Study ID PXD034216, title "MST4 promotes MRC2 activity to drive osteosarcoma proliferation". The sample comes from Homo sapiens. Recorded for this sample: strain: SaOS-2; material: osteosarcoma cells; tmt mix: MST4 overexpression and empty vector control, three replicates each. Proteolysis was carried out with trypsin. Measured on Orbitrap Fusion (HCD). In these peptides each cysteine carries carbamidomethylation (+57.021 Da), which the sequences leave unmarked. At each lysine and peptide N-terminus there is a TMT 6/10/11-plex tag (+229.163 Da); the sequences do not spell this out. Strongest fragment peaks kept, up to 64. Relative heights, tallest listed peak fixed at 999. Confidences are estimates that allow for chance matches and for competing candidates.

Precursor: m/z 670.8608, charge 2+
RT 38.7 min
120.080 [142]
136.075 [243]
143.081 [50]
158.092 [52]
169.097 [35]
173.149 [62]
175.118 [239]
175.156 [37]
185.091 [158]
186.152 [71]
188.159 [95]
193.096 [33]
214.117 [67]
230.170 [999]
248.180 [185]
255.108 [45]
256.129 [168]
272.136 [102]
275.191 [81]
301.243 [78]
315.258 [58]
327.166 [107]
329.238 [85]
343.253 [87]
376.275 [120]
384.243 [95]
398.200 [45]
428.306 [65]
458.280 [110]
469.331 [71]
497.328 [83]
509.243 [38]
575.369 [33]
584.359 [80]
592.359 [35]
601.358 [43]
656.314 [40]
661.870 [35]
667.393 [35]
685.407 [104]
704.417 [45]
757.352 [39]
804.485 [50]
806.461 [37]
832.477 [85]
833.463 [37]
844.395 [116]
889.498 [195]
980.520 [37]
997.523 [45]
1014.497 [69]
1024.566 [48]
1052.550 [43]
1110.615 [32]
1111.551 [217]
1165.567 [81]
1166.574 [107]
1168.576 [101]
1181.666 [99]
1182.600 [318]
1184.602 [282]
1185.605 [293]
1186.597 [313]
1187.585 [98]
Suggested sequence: PGISTFGYNR
Confidence in the match: 99%
Other contenders: none found
Chemical formula: C58[13C]4H94N15[15N]O17
Calculated monoisotopic mass: 1339.7087 Da
Precursor mass error: -1.3 ppm
Intensity explained: 41%
Cleavages seen: 9 of 9
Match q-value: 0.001
Annotated peaks:
imm F: 120.080
imm Y: 136.075
y1-NH3: 158.092
y1: 175.118
whole tag: 230.170
y2-NH3: 272.136
b2: 384.243
a3: 469.331
b3: 497.328
y4: 509.243
b4: 584.359
y5: 656.314
b5-H2O: 667.393
b5: 685.407
a6: 804.485
b6: 832.477
y7: 844.395
b7: 889.498
y9: 1014.497
a8: 1024.566
b8: 1052.550